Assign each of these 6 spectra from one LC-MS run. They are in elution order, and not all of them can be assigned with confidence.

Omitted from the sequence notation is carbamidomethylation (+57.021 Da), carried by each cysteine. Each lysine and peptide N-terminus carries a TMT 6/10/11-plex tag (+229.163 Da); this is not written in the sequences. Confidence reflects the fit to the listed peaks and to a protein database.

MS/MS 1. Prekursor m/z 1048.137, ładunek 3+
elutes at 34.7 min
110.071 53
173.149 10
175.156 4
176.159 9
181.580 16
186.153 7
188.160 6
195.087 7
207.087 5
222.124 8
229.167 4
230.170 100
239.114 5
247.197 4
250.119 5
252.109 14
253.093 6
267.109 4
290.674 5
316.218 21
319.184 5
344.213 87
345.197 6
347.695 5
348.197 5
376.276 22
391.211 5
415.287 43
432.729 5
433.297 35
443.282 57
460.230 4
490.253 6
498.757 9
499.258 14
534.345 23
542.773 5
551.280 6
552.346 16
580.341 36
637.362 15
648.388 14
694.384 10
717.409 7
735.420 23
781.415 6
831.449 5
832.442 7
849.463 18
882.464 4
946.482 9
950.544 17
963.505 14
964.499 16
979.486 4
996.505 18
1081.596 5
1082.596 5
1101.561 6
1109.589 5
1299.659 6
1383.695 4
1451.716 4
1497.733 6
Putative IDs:
  NVHGGSTNLGT(ph)NNS(ph)TPTHN(deam)NSNTGK | 85%
Modified residues: phosphorylation on T11, phosphorylation on S14 and deamidation on N19 | Elemental formula: C115[13C]8H200N38[15N]2O52P2 | Calculated mass: 3141.3920 Da | Backbone bonds with an ion: 18 of 24 | Neutral mass: 3141.389 Da
Annotation:
110.071 53 "immonium H"
173.149 10 "unknown"
175.156 4 "unknown"
176.159 9 "unknown"
181.580 16 "unknown"
186.153 7 "unknown"
188.160 6 "unknown"
195.087 7 "int. HG"
207.087 5 "unknown"
222.124 8 "unknown"
229.167 4 "unknown"
230.170 100 "cleaved tag"
239.114 5 "int. TH"
247.197 4 "unknown"
250.119 5 "unknown"
252.109 14 "int. HGG"
253.093 6 "int. HN(deam)"
267.109 4 "unknown"
290.674 5 "b3(2+)"
316.218 21 "a1"
319.184 5 "b4(2+)"
344.213 87 "b1"
345.197 6 "unknown"
347.695 5 "b5(2+)"
348.197 5 "unknown"
376.276 22 "y1"
391.211 5 "b6(2+)"
415.287 43 "a2"
432.729 5 "b7-H2O(2+)"
433.297 35 "y2"
443.282 57 "b2"
460.230 4 "unknown"
490.253 6 "unknown"
498.757 9 "b8(2+)"
499.258 14 "unknown"
534.345 23 "y3"
542.773 5 "unknown"
551.280 6 "y8(2+)"
552.346 16 "a3"
580.341 36 "b3"
637.362 15 "b4"
648.388 14 "y4"
694.384 10 "b5"
717.409 7 "y5-H2O"
735.420 23 "y5"
781.415 6 "b6"
831.449 5 "y6-H2O"
832.442 7 "y6-NH3"
849.463 18 "y6"
882.464 4 "b7"
946.482 9 "y7-H2O"
950.544 17 "unknown"
963.505 14 "unknown"
964.499 16 "y7"
979.486 4 "b8-NH3"
996.505 18 "b8"
1081.596 5 "a9"
1082.596 5 "a9 iso1"
1101.561 6 "unknown"
1109.589 5 "b9"
1299.659 6 "y10"
1383.695 4 "unknown"
1451.716 4 "unknown"
1497.733 6 "unknown"

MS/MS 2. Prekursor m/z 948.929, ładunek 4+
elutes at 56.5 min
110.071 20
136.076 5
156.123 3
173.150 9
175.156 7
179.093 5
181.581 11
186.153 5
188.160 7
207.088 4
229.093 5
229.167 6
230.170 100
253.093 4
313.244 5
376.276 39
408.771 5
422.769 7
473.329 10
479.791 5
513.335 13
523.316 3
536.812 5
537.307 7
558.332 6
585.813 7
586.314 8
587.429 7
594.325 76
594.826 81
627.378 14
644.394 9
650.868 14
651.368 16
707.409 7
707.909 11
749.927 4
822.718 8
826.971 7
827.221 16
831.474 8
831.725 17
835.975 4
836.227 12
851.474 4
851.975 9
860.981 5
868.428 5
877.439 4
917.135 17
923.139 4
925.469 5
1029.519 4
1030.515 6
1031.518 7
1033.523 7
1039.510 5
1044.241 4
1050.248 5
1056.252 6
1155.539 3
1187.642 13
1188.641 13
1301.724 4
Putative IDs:
  KQENNDILTTNNNDY(ph)SHDNS(ph)NDNHK isolated at M+1 | 30%
  KQENNDILTTNNNDYS(ph)HDNS(ph)NDNHK isolated at M+1 | 25%
  KQENNDILTT(ph)NNNDYSHDNS(ph)NDNHK isolated at M+1 | 20%
  KQENNDILT(ph)TNNNDYSHDNS(ph)NDNHK isolated at M+1 | 15%
The fragments leave the site open.
Neutral mass: 3791.687 Da (M+1 peak)
Annotation (first sequence):
110.071 20 "immonium H"
136.076 5 "immonium Y"
156.123 3 "unknown"
173.150 9 "unknown"
175.156 7 "unknown"
179.093 5 "unknown"
181.581 11 "unknown"
186.153 5 "unknown"
188.160 7 "unknown"
207.088 4 "unknown"
229.093 5 "unknown"
229.167 6 "unknown"
230.170 100 "cleaved tag"
253.093 4 "unknown"
313.244 5 "unknown"
376.276 39 "y1"
408.771 5 "unknown"
422.769 7 "b3(2+)"
473.329 10 "unknown"
479.791 5 "b4(2+)"
513.335 13 "y2"
523.316 3 "unknown"
536.812 5 "b5(2+)"
537.307 7 "unknown"
558.332 6 "unknown"
585.813 7 "b6-NH3(2+)"
586.314 8 "b6-NH3(2+) iso1"
587.429 7 "b1"
594.325 76 "b6(2+)"
594.826 81 "b6(2+) iso1"
627.378 14 "y3"
644.394 9 "unknown"
650.868 14 "b7(2+)"
651.368 16 "b7(2+) iso1"
707.409 7 "b8(2+)"
707.909 11 "b8(2+) iso1"
749.927 4 "unknown"
822.718 8 "unknown"
826.971 7 "unknown"
827.221 16 "unknown"
831.474 8 "unknown"
831.725 17 "unknown"
835.975 4 "unknown"
836.227 12 "unknown"
851.474 4 "unknown"
851.975 9 "unknown"
860.981 5 "unknown"
868.428 5 "unknown"
877.439 4 "unknown"
917.135 17 "unknown"
923.139 4 "unknown"
925.469 5 "y6-H3PO4"
1029.519 4 "unknown"
1030.515 6 "unknown"
1031.518 7 "unknown"
1033.523 7 "unknown"
1039.510 5 "y7-H3PO4"
1044.241 4 "unknown"
1050.248 5 "unknown"
1056.252 6 "unknown"
1155.539 3 "unknown"
1187.642 13 "b6"
1188.641 13 "b6 iso1"
1301.724 4 "unknown"

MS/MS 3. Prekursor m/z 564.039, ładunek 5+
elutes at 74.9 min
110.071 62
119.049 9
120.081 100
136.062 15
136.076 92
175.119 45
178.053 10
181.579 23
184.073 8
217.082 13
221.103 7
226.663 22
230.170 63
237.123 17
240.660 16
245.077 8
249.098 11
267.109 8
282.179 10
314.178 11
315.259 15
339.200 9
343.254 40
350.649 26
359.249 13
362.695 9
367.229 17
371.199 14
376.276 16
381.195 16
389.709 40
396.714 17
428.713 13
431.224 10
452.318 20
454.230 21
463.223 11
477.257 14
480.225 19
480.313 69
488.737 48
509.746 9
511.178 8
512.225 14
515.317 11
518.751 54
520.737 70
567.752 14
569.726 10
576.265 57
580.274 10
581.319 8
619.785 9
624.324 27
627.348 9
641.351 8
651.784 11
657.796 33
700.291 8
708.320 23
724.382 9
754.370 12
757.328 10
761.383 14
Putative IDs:
  LHM(ox)NDS(ph)DFDTYDEEHFYRR isolated at M+1 | 99%
Modified residues: oxidation on M3 and phosphorylation on S6 | Elemental formula: C116[13C]4H169N31[15N]O43PS | Calculated mass: 2814.1584 Da | Backbone bonds with an ion: 14 of 18 | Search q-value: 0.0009 | Neutral mass: 2815.159 Da (M+1 peak)
Annotation:
110.071 62 "immonium H"
119.049 9 "unknown"
120.081 100 "immonium F"
136.062 15 "unknown"
136.076 92 "immonium Y"
175.119 45 "y1"
178.053 10 "unknown"
181.579 23 "unknown"
184.073 8 "unknown"
217.082 13 "int. DT"
221.103 7 "unknown"
226.663 22 "unknown"
230.170 63 "cleaved tag"
237.123 17 "unknown"
240.660 16 "b2(2+)"
245.077 8 "int. DE"
249.098 11 "int. EH-H2O"
267.109 8 "int. EH"
282.179 10 "unknown"
314.178 11 "b3(2+)"
315.259 15 "a1"
339.200 9 "unknown"
343.254 40 "b1"
350.649 26 "unknown"
359.249 13 "unknown"
362.695 9 "unknown"
367.229 17 "unknown"
371.199 14 "b4(2+)"
376.276 16 "unknown"
381.195 16 "y5-NH3(2+)"
389.709 40 "y5(2+)"
396.714 17 "unknown"
428.713 13 "b5(2+)"
431.224 10 "unknown"
452.318 20 "a2"
454.230 21 "y6(2+)"
463.223 11 "b6-H3PO4(2+)"
477.257 14 "y3-NH3"
480.225 19 "unknown"
480.313 69 "b2"
488.737 48 "unknown"
509.746 9 "y7-H2O(2+)"
511.178 8 "int. DEEH"
512.225 14 "unknown"
515.317 11 "unknown"
518.751 54 "y7(2+)"
520.737 70 "b7-H3PO4(2+)"
567.752 14 "y8-NH3(2+)"
569.726 10 "b7(2+)"
576.265 57 "y8(2+)"
580.274 10 "unknown"
581.319 8 "unknown"
619.785 9 "unknown"
624.324 27 "y4-NH3"
627.348 9 "b3"
641.351 8 "y4"
651.784 11 "b9-H3PO4(2+)"
657.796 33 "y9(2+)"
700.291 8 "unknown"
708.320 23 "y10(2+)"
724.382 9 "unknown"
754.370 12 "unknown"
757.328 10 "unknown"
761.383 14 "y5-NH3"

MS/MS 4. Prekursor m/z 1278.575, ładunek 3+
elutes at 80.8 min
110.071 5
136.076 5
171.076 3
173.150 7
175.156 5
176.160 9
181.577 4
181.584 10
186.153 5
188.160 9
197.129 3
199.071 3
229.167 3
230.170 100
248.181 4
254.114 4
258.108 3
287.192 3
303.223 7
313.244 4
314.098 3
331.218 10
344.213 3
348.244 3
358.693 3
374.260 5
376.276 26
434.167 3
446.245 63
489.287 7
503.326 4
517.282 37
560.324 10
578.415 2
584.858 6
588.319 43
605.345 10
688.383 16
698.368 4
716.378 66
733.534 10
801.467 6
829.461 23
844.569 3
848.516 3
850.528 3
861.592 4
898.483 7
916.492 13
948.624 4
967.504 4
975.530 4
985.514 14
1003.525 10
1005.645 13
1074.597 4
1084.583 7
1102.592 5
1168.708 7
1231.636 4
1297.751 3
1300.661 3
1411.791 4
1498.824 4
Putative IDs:
  TDAAQISSVES(ph)TS(ph)EDM(ox)NYSNEYGSQKK isolated at M+1 | 35%
  TDAAQISSVES(ph)T(ph)SEDM(ox)NYSNEYGSQKK isolated at M+1 | 25%
  TDAAQISSVES(ph)TSEDM(ox)NY(ph)SNEYGSQKK isolated at M+1 | 15%
  TDAAQISSVEST(ph)S(ph)EDM(ox)NYSNEYGSQKK isolated at M+1 | 10%
The fragments leave the site open.
Neutral mass: 3832.703 Da (M+1 peak)
Annotation (first sequence):
110.071 5 "unknown"
136.076 5 "immonium Y"
171.076 3 "unknown"
173.150 7 "unknown"
175.156 5 "unknown"
176.160 9 "unknown"
181.577 4 "unknown"
181.584 10 "unknown"
186.153 5 "unknown"
188.160 9 "unknown"
197.129 3 "unknown"
199.071 3 "unknown"
229.167 3 "unknown"
230.170 100 "cleaved tag"
248.181 4 "unknown"
254.114 4 "unknown"
258.108 3 "int. DAA"
287.192 3 "unknown"
303.223 7 "a1"
313.244 4 "unknown"
314.098 3 "unknown"
331.218 10 "b1"
344.213 3 "unknown"
348.244 3 "unknown"
358.693 3 "unknown"
374.260 5 "unknown"
376.276 26 "y1"
434.167 3 "unknown"
446.245 63 "b2"
489.287 7 "a3"
503.326 4 "y5(2+)"
517.282 37 "b3"
560.324 10 "a4"
578.415 2 "unknown"
584.858 6 "y6(2+)"
588.319 43 "b4"
605.345 10 "unknown"
688.383 16 "a5"
698.368 4 "b5-H2O"
716.378 66 "b5"
733.534 10 "y2"
801.467 6 "a6"
829.461 23 "b6"
844.569 3 "y3-NH3"
848.516 3 "unknown"
850.528 3 "unknown"
861.592 4 "y3"
898.483 7 "b7-H2O"
916.492 13 "b7"
948.624 4 "y4"
967.504 4 "unknown"
975.530 4 "a8"
985.514 14 "b8-H2O"
1003.525 10 "b8"
1005.645 13 "y5"
1074.597 4 "a9"
1084.583 7 "b9-H2O"
1102.592 5 "b9"
1168.708 7 "y6"
1231.636 4 "b10"
1297.751 3 "y7"
1300.661 3 "b11-H3PO4"
1411.791 4 "y8"
1498.824 4 "y9"

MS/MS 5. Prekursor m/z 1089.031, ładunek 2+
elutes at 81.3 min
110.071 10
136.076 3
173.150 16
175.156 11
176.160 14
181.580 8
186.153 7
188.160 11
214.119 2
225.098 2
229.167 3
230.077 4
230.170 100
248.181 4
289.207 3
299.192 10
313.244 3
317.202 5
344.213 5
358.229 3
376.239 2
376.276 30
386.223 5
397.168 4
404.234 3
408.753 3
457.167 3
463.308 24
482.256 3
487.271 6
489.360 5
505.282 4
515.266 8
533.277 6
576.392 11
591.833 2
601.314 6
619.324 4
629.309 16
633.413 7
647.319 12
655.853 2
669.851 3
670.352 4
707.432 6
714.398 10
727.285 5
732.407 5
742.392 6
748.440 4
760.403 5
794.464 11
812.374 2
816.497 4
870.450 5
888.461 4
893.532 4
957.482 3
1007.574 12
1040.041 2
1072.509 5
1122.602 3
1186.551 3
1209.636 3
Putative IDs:
  SSENIQS(ph)N(deam)NVSMISK | 90%
Modified residues: phosphorylation on S7 and deamidation on N8 | Elemental formula: C81[13C]8H152N21[15N]2O35PS | Calculated mass: 2176.0489 Da | Backbone bonds with an ion: 14 of 14 | Neutral mass: 2176.047 Da
Annotation:
110.071 10 "unknown"
136.076 3 "unknown"
173.150 16 "unknown"
175.156 11 "unknown"
176.160 14 "unknown"
181.580 8 "unknown"
186.153 7 "unknown"
188.160 11 "unknown"
214.119 2 "unknown"
225.098 2 "unknown"
229.167 3 "unknown"
230.077 4 "unknown"
230.170 100 "cleaved tag"
248.181 4 "unknown"
289.207 3 "a1"
299.192 10 "unknown"
313.244 3 "unknown"
317.202 5 "b1"
344.213 5 "unknown"
358.229 3 "unknown"
376.239 2 "a2"
376.276 30 "y1"
386.223 5 "b2-H2O"
397.168 4 "unknown"
404.234 3 "b2"
408.753 3 "unknown"
457.167 3 "unknown"
463.308 24 "y2"
482.256 3 "unknown"
487.271 6 "unknown"
489.360 5 "unknown"
505.282 4 "a3"
515.266 8 "b3-H2O"
533.277 6 "b3"
576.392 11 "y3"
591.833 2 "unknown"
601.314 6 "unknown"
619.324 4 "a4"
629.309 16 "b4-H2O"
633.413 7 "unknown"
647.319 12 "b4"
655.853 2 "unknown"
669.851 3 "unknown"
670.352 4 "unknown"
707.432 6 "y4"
714.398 10 "unknown"
727.285 5 "unknown"
732.407 5 "a5"
742.392 6 "b5-H2O"
748.440 4 "unknown"
760.403 5 "b5"
794.464 11 "y5"
812.374 2 "unknown"
816.497 4 "unknown"
870.450 5 "b6-H2O"
888.461 4 "b6"
893.532 4 "y6"
957.482 3 "b7-H3PO4"
1007.574 12 "y7"
1040.041 2 "prec-H3PO4(2+)"
1072.509 5 "b8-H3PO4"
1122.602 3 "y8"
1186.551 3 "b9-H3PO4"
1209.636 3 "unknown"

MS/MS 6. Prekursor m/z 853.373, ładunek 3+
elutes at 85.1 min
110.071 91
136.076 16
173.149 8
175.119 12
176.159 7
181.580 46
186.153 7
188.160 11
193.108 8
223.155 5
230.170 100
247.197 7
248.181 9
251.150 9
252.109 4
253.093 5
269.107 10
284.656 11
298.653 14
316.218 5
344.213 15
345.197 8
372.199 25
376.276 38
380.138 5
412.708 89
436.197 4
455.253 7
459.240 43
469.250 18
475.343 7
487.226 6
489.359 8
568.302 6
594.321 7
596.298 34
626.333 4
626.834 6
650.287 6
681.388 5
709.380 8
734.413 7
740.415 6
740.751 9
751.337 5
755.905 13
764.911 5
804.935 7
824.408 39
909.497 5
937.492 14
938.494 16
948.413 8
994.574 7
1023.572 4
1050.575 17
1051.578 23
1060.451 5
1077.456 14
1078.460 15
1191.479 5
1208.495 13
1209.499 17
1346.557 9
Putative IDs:
  NDHIDLLHMES(ph)QTYDNM(ox)R isolated at M+1 | 35%
  NDHIDLLHMESQTY(ph)DNM(ox)R isolated at M+1 | 30%
  NDHIDLLHMESQT(ph)YDNM(ox)R isolated at M+1 | 20%
The fragments leave the site open.
Neutral mass: 2557.097 Da (M+1 peak)
Annotation (first sequence):
110.071 91 "immonium H"
136.076 16 "immonium Y"
173.149 8 "unknown"
175.119 12 "y1"
176.159 7 "unknown"
181.580 46 "unknown"
186.153 7 "unknown"
188.160 11 "unknown"
193.108 8 "unknown"
223.155 5 "int. HI-CO"
230.170 100 "cleaved tag"
247.197 7 "unknown"
248.181 9 "unknown"
251.150 9 "int. HI"
252.109 4 "unknown"
253.093 5 "int. DH"
269.107 10 "int. HM"
284.656 11 "unknown"
298.653 14 "b3(2+)"
316.218 5 "a1"
344.213 15 "b1"
345.197 8 "unknown"
372.199 25 "y3-CH4SO"
376.276 38 "unknown"
380.138 5 "unknown"
412.708 89 "b5(2+)"
436.197 4 "y3"
455.253 7 "unknown"
459.240 43 "b2"
469.250 18 "b6(2+)"
475.343 7 "unknown"
487.226 6 "y4-CH4SO"
489.359 8 "unknown"
568.302 6 "a3"
594.321 7 "b8(2+)"
596.298 34 "b3"
626.333 4 "unknown"
626.834 6 "unknown"
650.287 6 "y5-CH4SO"
681.388 5 "a4"
709.380 8 "b4"
734.413 7 "unknown"
740.415 6 "unknown"
740.751 9 "unknown"
751.337 5 "y6-CH4SO"
755.905 13 "unknown"
764.911 5 "unknown"
804.935 7 "unknown"
824.408 39 "b5"
909.497 5 "a6"
937.492 14 "b6"
938.494 16 "b6 iso1"
948.413 8 "unknown"
994.574 7 "unknown"
1023.572 4 "unknown"
1050.575 17 "b7"
1051.578 23 "b7 iso1"
1060.451 5 "unknown"
1077.456 14 "unknown"
1078.460 15 "unknown"
1191.479 5 "unknown"
1208.495 13 "unknown"
1209.499 17 "unknown"
1346.557 9 "unknown"

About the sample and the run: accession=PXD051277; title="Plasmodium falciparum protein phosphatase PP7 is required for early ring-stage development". Sample from Plasmodium falciparum 3D7. The sample: strain: 3D7 DiCre PP7-HA:loxP; material: schizonts (saponin-lysed parasite pellet); medium: RPMI 1640 with Albumax II in human erythrocytes; extract: SMOAC phosphopeptide enrichment, basic reversed-phase fractionation; tmt channels: vehicle (DMSO) vs rapamycin-induced PP7 disruption, 5 each; fraction: fraction 4. The digest was prepared with trypsin. Which instrument and fragmentation? Orbitrap Eclipse and HCD.